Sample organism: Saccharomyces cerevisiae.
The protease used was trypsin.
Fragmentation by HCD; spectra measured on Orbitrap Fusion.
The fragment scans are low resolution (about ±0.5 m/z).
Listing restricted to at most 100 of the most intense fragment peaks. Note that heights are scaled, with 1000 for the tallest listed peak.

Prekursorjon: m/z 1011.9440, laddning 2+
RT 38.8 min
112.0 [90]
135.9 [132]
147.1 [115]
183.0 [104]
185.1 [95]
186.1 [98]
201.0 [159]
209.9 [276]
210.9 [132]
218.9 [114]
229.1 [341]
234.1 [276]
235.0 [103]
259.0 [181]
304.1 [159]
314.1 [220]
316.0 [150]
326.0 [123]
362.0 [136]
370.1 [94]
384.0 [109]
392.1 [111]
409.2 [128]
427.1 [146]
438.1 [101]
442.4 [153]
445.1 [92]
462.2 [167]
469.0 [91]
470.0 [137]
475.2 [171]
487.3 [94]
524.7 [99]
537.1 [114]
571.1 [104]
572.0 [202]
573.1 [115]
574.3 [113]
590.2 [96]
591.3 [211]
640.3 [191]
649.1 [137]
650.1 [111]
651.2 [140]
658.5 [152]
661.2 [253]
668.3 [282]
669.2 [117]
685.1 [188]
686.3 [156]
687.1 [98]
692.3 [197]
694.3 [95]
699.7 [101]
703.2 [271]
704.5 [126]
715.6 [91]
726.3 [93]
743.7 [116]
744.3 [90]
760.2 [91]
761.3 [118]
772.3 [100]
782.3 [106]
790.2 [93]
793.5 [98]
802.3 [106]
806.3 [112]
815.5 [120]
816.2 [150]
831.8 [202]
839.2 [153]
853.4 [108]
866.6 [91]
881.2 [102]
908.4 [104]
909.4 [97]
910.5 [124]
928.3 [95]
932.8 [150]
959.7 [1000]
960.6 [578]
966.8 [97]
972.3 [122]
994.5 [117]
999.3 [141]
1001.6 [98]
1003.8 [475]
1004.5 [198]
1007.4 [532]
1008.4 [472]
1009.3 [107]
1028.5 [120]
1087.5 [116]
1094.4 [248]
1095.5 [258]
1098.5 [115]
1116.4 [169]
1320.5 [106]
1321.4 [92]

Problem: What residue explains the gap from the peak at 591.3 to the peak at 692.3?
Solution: The two peaks differ by 101.0; this matches threonine (T), residue mass 101.0.

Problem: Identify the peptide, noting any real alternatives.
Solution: LDSESGNPESPMSTEDISK
ID confidence: 0.99

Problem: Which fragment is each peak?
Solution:
147.1	y1+
201.0	a2+
229.1	b2+
234.1	y2+
316.0	b3+
427.1	b4-H2O+
445.1	b4+
462.2	y4+
571.1	b6-H2O+
591.3	y5+
692.3	y6+
703.2	b7+
761.3	y7-H2O+
772.3	a8+
782.3	b8-H2O+
910.5	y8+
999.3	b10-NH3+
1003.8	parent-NH3++
1007.4	y9+
1094.4	y10+
1320.5	y12+
1321.4	y12+ isotope

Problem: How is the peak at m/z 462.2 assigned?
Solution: Identity of m/z 462.2: y4+ - the last 4 residues (DISK), charge 1+.

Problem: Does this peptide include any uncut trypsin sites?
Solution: Zero.